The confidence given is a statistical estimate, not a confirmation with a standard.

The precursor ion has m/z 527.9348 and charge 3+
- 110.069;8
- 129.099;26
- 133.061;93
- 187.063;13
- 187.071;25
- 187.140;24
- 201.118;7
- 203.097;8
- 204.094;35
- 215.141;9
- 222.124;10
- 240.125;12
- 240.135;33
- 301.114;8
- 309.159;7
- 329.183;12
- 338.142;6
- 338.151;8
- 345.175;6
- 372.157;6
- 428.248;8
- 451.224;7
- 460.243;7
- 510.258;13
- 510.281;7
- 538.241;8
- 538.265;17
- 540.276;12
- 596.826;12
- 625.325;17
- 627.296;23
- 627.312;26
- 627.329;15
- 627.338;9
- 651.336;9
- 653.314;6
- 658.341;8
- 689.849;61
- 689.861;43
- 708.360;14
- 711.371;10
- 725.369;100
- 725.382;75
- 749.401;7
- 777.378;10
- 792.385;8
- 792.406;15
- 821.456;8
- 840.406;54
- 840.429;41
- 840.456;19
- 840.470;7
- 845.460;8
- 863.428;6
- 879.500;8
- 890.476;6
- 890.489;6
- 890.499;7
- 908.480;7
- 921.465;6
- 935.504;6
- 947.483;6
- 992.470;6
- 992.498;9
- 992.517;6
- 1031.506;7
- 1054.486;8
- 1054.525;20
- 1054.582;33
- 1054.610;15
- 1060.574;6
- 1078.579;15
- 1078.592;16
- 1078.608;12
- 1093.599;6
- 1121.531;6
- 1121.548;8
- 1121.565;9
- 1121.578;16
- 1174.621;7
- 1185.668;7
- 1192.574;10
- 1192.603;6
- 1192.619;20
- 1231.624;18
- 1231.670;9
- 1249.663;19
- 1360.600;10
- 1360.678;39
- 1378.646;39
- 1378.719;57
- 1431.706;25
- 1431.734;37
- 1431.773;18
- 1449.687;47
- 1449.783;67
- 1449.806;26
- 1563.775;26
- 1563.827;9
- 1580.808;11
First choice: ITPPNVSAANLNGEAGG (very likely, 90%)
Theoretical neutral mass: 1580.7794 Da
Mass error: +2.0 ppm
Explained intensity: 27%
Backbone bonds with an ion: 6 of 16
Protein: E3 ubiquitin-protein ligase SH3RF3 (SH3RF3, Q8TEJ3)
Observed mass: 1580.783 Da
Interpreted peaks:
m/z 133.06: y2
m/z 187.14: a2
m/z 204.09: y3
m/z 215.14: b2
m/z 301.11: int NGE
m/z 309.16: int PPN
m/z 329.18: int VSAA
m/z 372.16: y5-H2O
m/z 540.28: int PNVSAA
m/z 947.48: b10-H2O
m/z 1060.57: b11-H2O
m/z 1078.59: b11
m/z 1174.62: b12-H2O
m/z 1192.62: b12
m/z 1231.62: b13-H2O
m/z 1249.66: b13
m/z 1360.68: b14-H2O
m/z 1378.72: b14
m/z 1431.73: b15-H2O
m/z 1449.69: b15

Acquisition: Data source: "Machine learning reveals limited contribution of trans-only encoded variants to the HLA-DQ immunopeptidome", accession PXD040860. The sample was obtained from Homo sapiens. Recorded for this sample: run type: fraction series; strain: IHW09031; material: HLA-homozygous B lymphoblastoid cells; medium: RPMI with 15% fetal bovine serum and sodium pyruvate; extract: HLA-DQ-bound peptides (SPVL3 antibody affinity eluate); fraction: RP-HPLC fraction 18. No enzymatic digestion preceded the measurement of these peptides. Acquisition was done on TripleTOF 5600.